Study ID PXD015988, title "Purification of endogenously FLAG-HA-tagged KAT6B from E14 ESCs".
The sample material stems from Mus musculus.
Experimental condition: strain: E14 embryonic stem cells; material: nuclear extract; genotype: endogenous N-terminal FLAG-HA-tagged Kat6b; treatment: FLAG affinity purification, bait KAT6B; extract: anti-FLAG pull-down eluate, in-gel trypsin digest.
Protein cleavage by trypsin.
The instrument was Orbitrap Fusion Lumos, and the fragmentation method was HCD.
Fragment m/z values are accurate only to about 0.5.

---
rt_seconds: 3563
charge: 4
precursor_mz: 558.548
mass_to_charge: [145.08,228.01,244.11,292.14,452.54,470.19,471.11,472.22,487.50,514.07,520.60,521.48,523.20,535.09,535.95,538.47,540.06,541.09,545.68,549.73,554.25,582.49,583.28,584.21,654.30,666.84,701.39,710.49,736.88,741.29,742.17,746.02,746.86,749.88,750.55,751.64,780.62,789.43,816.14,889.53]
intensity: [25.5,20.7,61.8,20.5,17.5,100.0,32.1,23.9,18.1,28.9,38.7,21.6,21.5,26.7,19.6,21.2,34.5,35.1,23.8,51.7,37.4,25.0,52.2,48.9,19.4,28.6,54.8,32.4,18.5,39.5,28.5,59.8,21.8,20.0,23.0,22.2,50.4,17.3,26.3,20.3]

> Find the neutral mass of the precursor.
Computed: 2230.163 Da. Method: (m/z − 1.00728) × 4.

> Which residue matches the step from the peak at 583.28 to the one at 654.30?
The spacing of 71.02 matches alanine (A), whose residue mass is 71.04.

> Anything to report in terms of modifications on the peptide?
No, none.

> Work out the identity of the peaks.
244.11 y2, 292.14 y5(2+), 470.19 y4, 554.25 precursor-18(4+), 583.28 y5, 654.30 y6, 666.84 b13(2+), 701.39 b14-18(2+), 710.49 b14(2+), 736.88 b15-18(2+), 741.29 y7, 746.02 b15(2+), 789.43 b16(2+)

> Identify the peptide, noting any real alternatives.
KNEVLPSTHGTPASASALPEPK
Reliability: high
Lower-ranked matches: none

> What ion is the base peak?
mz=470.19; ion=y4; description=the last 4 residues (PEPK), charge 1+

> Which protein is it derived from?
Bromodomain-containing protein 1 (Brd1, G5E8P1), residues 100 to 121.